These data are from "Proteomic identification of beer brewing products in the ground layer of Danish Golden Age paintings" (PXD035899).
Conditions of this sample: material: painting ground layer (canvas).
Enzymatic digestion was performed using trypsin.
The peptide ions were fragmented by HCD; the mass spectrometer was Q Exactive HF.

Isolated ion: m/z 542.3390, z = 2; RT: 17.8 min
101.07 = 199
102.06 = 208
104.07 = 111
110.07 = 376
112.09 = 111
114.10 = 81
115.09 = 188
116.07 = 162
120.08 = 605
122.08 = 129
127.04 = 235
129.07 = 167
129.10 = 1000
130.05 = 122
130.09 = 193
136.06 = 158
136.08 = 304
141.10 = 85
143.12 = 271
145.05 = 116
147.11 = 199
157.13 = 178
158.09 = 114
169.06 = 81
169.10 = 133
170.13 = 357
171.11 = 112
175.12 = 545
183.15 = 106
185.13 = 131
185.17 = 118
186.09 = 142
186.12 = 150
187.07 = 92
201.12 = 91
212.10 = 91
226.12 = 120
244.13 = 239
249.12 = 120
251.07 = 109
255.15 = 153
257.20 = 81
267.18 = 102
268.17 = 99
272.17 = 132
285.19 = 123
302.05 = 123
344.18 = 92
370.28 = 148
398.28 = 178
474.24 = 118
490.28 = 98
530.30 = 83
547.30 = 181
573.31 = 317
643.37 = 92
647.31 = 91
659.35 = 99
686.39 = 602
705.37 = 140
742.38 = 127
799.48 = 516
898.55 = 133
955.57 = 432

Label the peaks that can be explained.
y1 175.12
y4 474.24
y5 573.31
y6 686.39
y7 799.48
y8 898.55
y9 955.57
b2 186.12
b3 285.19
b4 398.28
y1-NH3 158.09
b2-NH3 169.10
b3-H2O 267.18
b3-NH3 268.17
a3 257.20
a4 370.28
imm(R-NH3) 112.09

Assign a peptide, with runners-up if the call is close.
KGVIIVNNAR - 0.99